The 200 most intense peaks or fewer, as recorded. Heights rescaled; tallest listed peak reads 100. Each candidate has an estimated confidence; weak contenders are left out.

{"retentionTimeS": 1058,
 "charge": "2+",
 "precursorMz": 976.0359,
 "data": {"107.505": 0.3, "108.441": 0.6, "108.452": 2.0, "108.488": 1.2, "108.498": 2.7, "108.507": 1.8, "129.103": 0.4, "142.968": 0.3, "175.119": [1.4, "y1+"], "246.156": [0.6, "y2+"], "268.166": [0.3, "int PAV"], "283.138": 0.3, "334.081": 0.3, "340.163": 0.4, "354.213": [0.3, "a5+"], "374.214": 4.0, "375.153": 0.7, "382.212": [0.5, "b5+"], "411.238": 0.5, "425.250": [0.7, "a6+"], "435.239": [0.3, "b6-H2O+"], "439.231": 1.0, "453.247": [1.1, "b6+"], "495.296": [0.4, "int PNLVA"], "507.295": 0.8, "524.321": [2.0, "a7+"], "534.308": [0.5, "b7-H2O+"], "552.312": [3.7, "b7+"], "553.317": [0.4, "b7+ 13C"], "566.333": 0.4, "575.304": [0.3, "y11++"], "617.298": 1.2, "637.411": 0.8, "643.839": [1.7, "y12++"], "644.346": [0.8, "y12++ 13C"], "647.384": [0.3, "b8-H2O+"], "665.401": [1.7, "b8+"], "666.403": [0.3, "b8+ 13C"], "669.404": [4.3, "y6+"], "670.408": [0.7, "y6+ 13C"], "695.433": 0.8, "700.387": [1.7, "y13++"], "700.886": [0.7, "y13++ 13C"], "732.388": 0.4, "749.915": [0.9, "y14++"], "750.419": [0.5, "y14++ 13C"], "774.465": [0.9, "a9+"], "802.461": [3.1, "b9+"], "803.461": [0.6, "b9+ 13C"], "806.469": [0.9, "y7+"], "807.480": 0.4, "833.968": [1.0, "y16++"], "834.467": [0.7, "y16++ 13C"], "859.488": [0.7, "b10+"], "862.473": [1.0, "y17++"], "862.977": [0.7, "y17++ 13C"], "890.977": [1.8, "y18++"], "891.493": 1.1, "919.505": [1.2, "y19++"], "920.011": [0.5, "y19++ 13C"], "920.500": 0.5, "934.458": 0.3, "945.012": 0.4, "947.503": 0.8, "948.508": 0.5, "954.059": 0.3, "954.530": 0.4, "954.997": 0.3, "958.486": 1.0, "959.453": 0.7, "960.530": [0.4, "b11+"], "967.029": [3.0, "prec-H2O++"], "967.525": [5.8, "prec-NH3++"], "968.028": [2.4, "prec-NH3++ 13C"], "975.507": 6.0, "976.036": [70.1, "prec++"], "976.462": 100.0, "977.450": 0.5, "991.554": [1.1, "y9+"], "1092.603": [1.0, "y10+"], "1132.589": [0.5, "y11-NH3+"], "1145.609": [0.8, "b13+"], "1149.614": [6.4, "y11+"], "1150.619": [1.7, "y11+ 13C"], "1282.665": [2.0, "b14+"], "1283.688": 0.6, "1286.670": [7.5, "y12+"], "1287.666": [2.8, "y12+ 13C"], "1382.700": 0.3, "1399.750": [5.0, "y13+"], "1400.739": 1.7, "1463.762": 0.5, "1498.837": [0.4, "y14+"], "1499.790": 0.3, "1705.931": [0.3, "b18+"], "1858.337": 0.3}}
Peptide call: LGGGPAVIHGTANHPNLVAR
Certainty: 99%
Runners-up: none found
Monoisotopic mass: 1950.0548 Da
Precursor error: +1.3 ppm
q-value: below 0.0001
Organism: Akkermansia muciniphila
Stretches of unproven order: A12-N13, P15-V18

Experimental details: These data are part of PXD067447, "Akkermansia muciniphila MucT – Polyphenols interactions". Species: Akkermansia muciniphila ATCC BAA-835. Recorded for this sample: strain: MucT (ATCC BAA-835); material: cells; medium: basal medium; treatment: vehicle control; time: 12 h. Protein cleavage by trypsin. Instrument: Orbitrap Exploris 480 (fragmentation by HCD).